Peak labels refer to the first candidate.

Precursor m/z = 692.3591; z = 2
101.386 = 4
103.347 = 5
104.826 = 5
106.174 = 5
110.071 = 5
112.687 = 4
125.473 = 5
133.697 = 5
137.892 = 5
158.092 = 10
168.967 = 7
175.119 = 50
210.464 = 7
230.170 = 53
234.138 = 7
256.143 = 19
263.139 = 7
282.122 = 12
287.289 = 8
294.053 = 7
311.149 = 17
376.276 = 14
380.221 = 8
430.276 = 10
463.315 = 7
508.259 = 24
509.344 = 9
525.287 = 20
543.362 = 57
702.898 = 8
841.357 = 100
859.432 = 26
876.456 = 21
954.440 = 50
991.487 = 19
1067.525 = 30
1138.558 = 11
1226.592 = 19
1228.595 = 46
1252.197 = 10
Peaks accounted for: [(175.119, "y1"), (430.276, "y4"), (543.362, "y5"), (876.456, "y7"), (991.487, "y8"), (508.259, "b2"), (841.357, "b4"), (954.440, "b5"), (1067.525, "b6"), (1138.558, "b7"), (158.092, "y1-NH3"), (859.432, "y7-NH3"), (230.170, "intact tag")]
Peptide: (tmt)-YDW(diox)DLLAAR
Confidence: highly likely, 90%
Could also be: none
Formula: C60[13C]4H95N14[15N]O19
Theoretical neutral mass: 1382.7033 Da
Error: +0.2 ppm
Bonds covered: 7 of 8
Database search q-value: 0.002
Source protein: 116 kDa U5 small nuclear ribonucleoprotein component (EFTUD2, A0A8C0SJI6)
Protein positions: 722-730
Species: Canis lupus
Measured neutral mass: 1382.704 Da
Stretches of unproven order: W3-D4

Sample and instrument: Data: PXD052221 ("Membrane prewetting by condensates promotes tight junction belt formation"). Source organism: Canis lupus familiaris. Protein digestion was performed with trypsin. These spectra were measured on Orbitrap Fusion Lumos.